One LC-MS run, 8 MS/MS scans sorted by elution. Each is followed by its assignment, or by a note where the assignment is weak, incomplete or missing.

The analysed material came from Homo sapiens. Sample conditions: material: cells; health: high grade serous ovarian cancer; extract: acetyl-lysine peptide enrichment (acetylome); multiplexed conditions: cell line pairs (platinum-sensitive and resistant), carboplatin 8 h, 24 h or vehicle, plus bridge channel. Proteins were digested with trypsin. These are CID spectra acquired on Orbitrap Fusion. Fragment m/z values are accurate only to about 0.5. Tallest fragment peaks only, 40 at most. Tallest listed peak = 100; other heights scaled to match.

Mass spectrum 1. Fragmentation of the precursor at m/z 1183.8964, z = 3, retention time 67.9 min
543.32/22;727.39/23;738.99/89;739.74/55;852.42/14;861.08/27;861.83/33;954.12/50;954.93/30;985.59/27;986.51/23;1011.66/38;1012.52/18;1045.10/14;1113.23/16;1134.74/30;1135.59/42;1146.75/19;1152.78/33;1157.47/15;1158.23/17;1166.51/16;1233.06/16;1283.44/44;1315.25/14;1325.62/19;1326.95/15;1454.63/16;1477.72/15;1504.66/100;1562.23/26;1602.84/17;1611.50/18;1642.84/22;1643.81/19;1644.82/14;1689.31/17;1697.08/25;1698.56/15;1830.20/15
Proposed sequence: [TMT6plex]-VVDYSQFQESDDADEDYGRDSGPPTK[Acetyl]K[TMT6plex] as its M+1 isotope 90%
Labelled peaks: 985.59 = y7, 738.99 = y11 2+, 861.08 = y13 2+, 954.12 = y15 2+, 1011.66 = y16 2+, 543.32 = b3, 1325.62 = b9, 1642.84 = b12, 727.39 = y4-NH3, 852.42 = y13-NH3 2+ or y13-H2O 2+, 1643.81 = b12 iso1

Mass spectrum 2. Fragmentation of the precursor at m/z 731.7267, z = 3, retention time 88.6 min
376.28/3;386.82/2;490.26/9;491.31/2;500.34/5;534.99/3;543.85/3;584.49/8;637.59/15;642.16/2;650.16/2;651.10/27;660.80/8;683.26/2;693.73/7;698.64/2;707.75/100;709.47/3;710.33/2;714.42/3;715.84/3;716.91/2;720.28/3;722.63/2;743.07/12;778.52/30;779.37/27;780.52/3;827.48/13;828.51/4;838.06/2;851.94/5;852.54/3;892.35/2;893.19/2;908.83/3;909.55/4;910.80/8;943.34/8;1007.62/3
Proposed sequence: [TMT6plex]-FEEHVQSVDIAAFNK[TMT6plex] as its M+1 isotope 35%; or [TMT6plex]-FEEHVQ[Deamidated]SVDIAAFNK[TMT6plex] 25%; or [TMT6plex]-FEEHVQSVDIAAFN[Deamidated]K[TMT6plex] 20%
Labelled peaks (first sequence): 376.28 = y1, 490.26 = y2, 637.59 = y3, 1007.62 = y7, 500.34 = b6 2+, 543.85 = b7 2+, 651.10 = b9 2+, 707.75 = b10 2+, 743.07 = b11 2+, 778.52 = b12 2+, 851.94 = b13 2+, 584.49 = b8-H2O 2+, 491.31 = y2 iso1

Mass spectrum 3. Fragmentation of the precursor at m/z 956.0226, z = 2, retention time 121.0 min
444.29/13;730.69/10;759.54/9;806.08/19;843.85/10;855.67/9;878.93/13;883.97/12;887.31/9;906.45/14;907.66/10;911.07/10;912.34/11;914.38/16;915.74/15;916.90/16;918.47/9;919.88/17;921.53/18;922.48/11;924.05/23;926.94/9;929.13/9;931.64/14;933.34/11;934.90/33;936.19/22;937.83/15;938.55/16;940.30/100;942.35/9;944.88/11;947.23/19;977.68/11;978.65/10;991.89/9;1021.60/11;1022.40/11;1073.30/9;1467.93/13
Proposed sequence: [TMT6plex]-SLNNQFASFIDK[Acetyl]VR as its M+1 isotope 60%
Labelled peaks: 444.29 = y3, 906.45 = y7, 977.68 = y8, 933.34 = b6

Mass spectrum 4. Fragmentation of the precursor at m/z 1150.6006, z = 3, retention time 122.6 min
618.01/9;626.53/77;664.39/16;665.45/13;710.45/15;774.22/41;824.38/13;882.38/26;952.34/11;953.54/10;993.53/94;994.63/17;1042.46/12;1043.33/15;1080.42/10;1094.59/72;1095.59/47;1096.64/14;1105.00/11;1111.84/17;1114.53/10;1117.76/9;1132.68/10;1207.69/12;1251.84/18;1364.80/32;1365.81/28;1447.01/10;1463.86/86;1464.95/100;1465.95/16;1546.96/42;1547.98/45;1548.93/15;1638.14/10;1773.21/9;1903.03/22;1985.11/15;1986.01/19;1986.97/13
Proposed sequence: [TMT6plex]-YASIC[Carbamidomethyl]QQNGIVPIVEPEILPDGDHDLK[Acetyl]R as its M+2 isotope 90%
Labelled peaks: 710.45 = y5, 882.38 = y7, 1094.59 = y9, 1207.69 = y10, 1546.96 = y13, 774.22 = y13 2+, 1985.11 = y17, 1042.46 = y18 2+, 664.39 = b4, 824.38 = b5, 626.53 = b9 2+, 1364.80 = b10, 1463.86 = b11, 1095.59 = y9 iso1, 1365.81 = b10 iso1, 1547.98 = y13 iso1, 1986.01 = y17 iso1

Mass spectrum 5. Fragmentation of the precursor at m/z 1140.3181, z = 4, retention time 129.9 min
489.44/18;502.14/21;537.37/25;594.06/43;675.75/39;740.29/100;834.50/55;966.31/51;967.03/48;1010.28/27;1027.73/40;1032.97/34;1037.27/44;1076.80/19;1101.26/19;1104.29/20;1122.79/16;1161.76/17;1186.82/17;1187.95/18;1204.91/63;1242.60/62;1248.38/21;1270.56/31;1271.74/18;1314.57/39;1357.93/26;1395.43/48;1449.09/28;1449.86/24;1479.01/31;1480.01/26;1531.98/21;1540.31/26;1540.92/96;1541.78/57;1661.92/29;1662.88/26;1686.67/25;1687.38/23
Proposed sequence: [TMT6plex]-RFEIINAIYEPTEEEC[Carbamidomethyl]EWK[TMT6plex]PDEEDEISEELK[TMT6plex] as its M+1 isotope 60%; or [TMT6plex]-RFEIIN[Deamidated]AIYEPTEEEC[Carbamidomethyl]EWK[TMT6plex]PDEEDEISEELK[TMT6plex] 20%
The 1 Da shift has two readings: isotope or deamidation.
Labelled peaks (first sequence): 489.44 = y2, 834.50 = y5, 1076.80 = y7, 1661.92 = y12, 1010.28 = y13 2+, 1540.31 = y21 2+, 1686.67 = y23 2+, 502.14 = b6 2+, 537.37 = b7 2+, 1186.82 = b8, 594.06 = b8 2+, 675.75 = b9 2+, 1479.01 = b10, 740.29 = b10 2+, 1032.97 = b15 2+, 1270.56 = b18 2+, 1449.09 = b19 2+, 966.31 = b19 3+, 1037.27 = b21 3+, 1480.01 = b10 iso1, 1662.88 = y12 iso1

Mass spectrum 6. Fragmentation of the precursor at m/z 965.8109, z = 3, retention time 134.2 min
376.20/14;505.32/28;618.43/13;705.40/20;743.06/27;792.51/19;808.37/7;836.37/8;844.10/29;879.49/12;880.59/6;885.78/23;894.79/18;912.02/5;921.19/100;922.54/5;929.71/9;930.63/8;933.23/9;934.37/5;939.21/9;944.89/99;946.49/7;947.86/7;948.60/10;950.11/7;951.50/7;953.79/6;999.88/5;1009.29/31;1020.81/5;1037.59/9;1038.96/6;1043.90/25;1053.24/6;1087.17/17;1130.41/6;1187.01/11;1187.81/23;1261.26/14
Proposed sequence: [TMT6plex]-C[Carbamidomethyl]YVALDFEQEMATAASSSSLEK[TMT6plex] 90%
Labelled peaks: 376.20 = y1, 505.32 = y2, 618.43 = y3, 705.40 = y4, 792.51 = y5, 879.49 = y6, 1037.59 = y8, 836.37 = b5, 951.50 = b6, 743.06 = b10 2+, 844.10 = b12 2+, 894.79 = b13 2+, 1009.29 = b16 2+, 948.60 = y7-H2O, 921.19 = b14-H2O 2+, 999.88 = b16-H2O 2+, 1130.41 = b19-H2O 2+, 1187.01 = b20-H2O 2+, 1087.17 = y18 2+ or b18-H2O 2+, 880.59 = y6 iso1

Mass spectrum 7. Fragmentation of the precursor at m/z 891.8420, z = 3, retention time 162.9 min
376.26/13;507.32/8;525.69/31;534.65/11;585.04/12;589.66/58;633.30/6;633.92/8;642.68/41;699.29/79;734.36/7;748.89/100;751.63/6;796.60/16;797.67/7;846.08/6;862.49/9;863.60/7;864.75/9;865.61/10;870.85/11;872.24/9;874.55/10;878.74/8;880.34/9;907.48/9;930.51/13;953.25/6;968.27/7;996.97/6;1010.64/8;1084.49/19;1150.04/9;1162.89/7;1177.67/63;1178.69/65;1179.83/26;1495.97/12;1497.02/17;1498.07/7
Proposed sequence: [TMT6plex]-AVGPEITK[Acetyl]TDLVPAFQNLMK[TMT6plex] as its M+1 isotope 90%
Labelled peaks: 376.26 = y1, 507.32 = y2, 734.36 = y4, 862.49 = y5, 1177.67 = y8, 589.66 = y8 2+, 796.60 = b6, 534.65 = b8 2+, 585.04 = b9 2+, 642.68 = b10 2+, 699.29 = b11 2+, 1495.97 = b12, 748.89 = b12 2+, 633.30 = b10-H2O 2+, 930.51 = y14-NH3 2+ or y14-H2O 2+, 797.67 = b6 iso1

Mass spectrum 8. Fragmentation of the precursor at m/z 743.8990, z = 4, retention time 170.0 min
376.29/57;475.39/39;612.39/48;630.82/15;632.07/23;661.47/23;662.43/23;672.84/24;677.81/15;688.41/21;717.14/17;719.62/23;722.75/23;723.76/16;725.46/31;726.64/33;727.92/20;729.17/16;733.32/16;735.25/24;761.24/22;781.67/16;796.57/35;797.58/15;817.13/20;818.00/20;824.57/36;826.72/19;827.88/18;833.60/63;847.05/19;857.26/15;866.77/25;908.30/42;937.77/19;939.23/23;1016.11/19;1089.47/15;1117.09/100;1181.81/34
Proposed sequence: [TMT6plex]-GLVLIAFSQYLQQC[Carbamidomethyl]PFDEHVK[TMT6plex] with a sodium ion in place of a proton (+21.982 Da) (unlocalised) 40%
Labelled peaks: 376.29 = y1, 475.39 = y2, 826.72 = y11 2+, 908.30 = y12 2+, 1089.47 = y15 2+, 726.64 = y15 3+, 725.46 = b5, 796.57 = b6, 661.47 = b10 2+, 612.39 = y3 or b4, 797.58 = b6 iso1